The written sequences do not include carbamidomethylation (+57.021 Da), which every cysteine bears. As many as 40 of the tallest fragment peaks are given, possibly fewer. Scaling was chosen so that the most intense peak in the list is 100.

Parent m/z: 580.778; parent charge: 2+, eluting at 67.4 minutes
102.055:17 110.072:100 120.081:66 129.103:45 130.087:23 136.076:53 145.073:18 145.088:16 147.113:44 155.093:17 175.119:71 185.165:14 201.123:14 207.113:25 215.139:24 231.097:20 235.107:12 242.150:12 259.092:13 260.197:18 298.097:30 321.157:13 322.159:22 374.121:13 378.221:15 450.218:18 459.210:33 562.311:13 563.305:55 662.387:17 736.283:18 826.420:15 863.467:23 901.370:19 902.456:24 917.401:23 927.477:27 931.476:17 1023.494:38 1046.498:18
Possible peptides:
#1 HCSNPASFLK (confidence 99%)
Mods: only the fixed ones
Calculated mass: 1159.5444 Da
Cleavages seen: 5 of 9
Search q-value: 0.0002
Protein's organism: Gallus gallus
Order taken from the database: S3-N4, P5-F8
Interpreted peaks: 147.113 (y1), 260.197 (y2), 662.387 (y6), 863.467 (y8), 1023.494 (y9), 298.097 (b2), 901.370 (b8), 129.103 (y1-H2O), 130.087 (y1-NH3), 736.283 (b7-H2O), 110.072 (Imm-H), 120.081 (Imm-F)

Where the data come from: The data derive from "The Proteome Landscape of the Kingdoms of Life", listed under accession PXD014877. Sample details: organism: Gallus gallus; fraction: high-pH fraction 7. Protease: trypsin. Precursors were fragmented using HCD; instrument: Q Exactive.